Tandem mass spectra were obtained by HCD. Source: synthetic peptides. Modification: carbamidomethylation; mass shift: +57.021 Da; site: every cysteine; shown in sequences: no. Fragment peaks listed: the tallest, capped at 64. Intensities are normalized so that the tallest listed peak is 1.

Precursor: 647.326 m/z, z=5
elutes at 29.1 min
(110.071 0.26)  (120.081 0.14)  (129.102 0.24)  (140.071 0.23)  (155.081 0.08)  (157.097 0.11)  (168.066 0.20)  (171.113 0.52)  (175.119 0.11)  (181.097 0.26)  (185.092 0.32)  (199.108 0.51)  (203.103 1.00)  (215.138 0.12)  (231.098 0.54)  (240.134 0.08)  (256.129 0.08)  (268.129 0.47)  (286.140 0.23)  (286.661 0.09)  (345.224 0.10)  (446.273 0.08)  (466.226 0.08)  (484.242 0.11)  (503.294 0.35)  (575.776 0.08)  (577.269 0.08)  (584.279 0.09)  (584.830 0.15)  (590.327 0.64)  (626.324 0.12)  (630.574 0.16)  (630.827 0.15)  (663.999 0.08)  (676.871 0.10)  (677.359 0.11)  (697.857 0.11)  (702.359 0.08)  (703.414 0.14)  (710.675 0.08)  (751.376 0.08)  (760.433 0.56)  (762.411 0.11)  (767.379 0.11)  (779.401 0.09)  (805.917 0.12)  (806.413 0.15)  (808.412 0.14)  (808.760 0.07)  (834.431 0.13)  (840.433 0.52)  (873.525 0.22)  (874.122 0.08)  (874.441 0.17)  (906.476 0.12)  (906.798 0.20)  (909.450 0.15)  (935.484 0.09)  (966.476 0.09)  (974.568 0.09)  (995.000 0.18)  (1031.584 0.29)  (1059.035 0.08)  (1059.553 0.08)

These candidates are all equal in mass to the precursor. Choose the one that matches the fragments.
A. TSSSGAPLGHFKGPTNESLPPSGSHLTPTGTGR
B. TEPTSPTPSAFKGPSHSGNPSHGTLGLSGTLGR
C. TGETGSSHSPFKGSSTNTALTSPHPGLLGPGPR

B
Matches (b and y ions) = 1 for A, 23 for B and 1 for C.

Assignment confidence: confident
Marked peaks:
  110.071 imm. H
  120.081 imm. F
  155.081 internal GP
  157.097 internal SP-CO
  171.113 internal LG
  175.119 y1
  181.097 internal PT-H2O
  185.092 internal SP
  199.108 internal PT
  203.103 a2
  215.138 internal TL
  231.098 b2
  256.129 internal PSA
  268.129 internal PTS-H2O
  286.140 internal PTS
  286.661 y6-H2O++
  345.224 y3
  446.273 y4
  484.242 internal PTSPT
  503.294 y5
  584.830 y12++
  590.327 y6
  676.871 y14++
  703.414 y7
  760.433 y8
  762.411 y16++
  805.917 y17++
  806.413 y17++ M+1
  840.433 y26+++
  873.525 y9
  874.122 y27+++
  874.441 y18++
  906.476 y28+++
  909.450 y19-NH3++
  935.484 y29+++
  966.476 y20++
  974.568 y10
  995.000 y21++
  1031.584 y11
  1059.035 y22++